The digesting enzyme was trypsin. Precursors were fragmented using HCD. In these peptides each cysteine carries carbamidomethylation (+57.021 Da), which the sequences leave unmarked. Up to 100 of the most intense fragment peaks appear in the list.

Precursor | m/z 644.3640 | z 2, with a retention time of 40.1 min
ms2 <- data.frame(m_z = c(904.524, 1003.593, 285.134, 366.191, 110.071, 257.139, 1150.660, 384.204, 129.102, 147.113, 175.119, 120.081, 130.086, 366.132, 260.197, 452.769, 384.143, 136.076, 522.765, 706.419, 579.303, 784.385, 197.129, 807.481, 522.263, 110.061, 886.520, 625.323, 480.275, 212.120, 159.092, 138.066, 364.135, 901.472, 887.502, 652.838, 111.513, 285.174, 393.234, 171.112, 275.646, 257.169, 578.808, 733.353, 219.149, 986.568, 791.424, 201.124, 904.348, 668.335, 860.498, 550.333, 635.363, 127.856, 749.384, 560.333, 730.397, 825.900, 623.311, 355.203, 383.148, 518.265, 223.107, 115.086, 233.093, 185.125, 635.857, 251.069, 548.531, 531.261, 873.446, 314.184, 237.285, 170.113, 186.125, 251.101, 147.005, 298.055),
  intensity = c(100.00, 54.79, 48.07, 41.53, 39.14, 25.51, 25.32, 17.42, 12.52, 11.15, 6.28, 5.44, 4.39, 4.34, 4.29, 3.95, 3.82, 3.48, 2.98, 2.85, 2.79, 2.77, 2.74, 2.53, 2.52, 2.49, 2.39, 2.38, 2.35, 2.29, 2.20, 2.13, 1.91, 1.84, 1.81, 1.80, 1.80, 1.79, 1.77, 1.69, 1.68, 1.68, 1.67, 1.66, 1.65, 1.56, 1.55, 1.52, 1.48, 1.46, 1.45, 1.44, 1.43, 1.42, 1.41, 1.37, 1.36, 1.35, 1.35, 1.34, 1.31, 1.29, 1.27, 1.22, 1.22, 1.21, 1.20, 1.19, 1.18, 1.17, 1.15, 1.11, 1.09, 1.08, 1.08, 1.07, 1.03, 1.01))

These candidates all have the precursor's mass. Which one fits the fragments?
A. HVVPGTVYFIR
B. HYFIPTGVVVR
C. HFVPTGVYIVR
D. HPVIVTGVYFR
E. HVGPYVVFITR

The answer is C, HFVPTGVYIVR.

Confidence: near certain
Assigned peaks: {"imm(H)": 110.071, "imm(F)": 120.081, "imm(Y)": 136.076, "y1": 175.119, "VP internal": 197.129, "a2": 257.139, "b2": 285.134, "b3-H2O": 366.191, "b3": 384.204, "y8++": 452.769, "y4": 550.333, "prec-H2O++": 635.363, "prec-NH3++": 635.857, "y6": 706.419, "y7": 807.481, "y8-H2O": 886.520, "y8-NH3": 887.502, "y8": 904.524, "y9-NH3": 986.568, "y9": 1003.593, "y10": 1150.660}